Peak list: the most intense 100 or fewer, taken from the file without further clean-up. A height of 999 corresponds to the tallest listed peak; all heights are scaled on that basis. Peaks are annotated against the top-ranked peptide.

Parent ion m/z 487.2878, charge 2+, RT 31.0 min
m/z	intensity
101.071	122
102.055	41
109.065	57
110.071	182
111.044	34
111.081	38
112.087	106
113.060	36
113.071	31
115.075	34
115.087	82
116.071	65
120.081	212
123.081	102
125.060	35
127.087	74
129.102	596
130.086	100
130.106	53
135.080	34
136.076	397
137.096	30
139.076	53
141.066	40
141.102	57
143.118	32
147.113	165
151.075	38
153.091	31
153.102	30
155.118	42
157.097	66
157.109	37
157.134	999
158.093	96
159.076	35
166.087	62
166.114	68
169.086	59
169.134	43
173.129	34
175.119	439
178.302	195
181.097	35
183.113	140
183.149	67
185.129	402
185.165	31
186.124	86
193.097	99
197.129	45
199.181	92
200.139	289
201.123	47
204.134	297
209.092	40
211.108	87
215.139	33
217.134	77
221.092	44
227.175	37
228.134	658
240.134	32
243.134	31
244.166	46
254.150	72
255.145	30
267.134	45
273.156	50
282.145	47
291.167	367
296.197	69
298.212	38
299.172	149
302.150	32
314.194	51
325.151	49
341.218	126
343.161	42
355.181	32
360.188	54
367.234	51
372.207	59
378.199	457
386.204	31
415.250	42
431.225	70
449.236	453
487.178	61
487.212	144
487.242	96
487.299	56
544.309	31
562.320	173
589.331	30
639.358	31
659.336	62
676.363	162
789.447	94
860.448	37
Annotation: y1-H2O 129.102, y1-NH3 130.086, y1-H2O isotope 130.106, y1 147.113, a2 157.134, b2 185.129, y2-H2O 186.124, y2 204.134, y3-H2O 273.156, y3 291.167, b3 298.212, int NIA 299.172, int LLN 341.218, y4-H2O 360.188, y4 378.199, int NIAS 386.204, y5-H2O 431.225, y5 449.236, y6-H2O 544.309, y6 562.320, y7-NH3 659.336, y7 676.363, y8 789.447
Call: ALLNIASSGK
Posterior probability: 99%
Mods: none
Molecular formula: C42H76N12O14
Calculated mass: 972.5604 Da
Precursor error: +0.7 ppm
Explained intensity: 45%
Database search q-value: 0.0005
Source protein: Alpha-1,4 glucan phosphorylase (O3P69_009645, A0AAW0SUC6)
Location: 802-811

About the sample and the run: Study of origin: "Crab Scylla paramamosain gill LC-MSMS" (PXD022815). The specimen is from Scylla paramamosain. The protease here was trypsin. For these measurements the instrument was Orbitrap Fusion Lumos and fragmentation was done by HCD.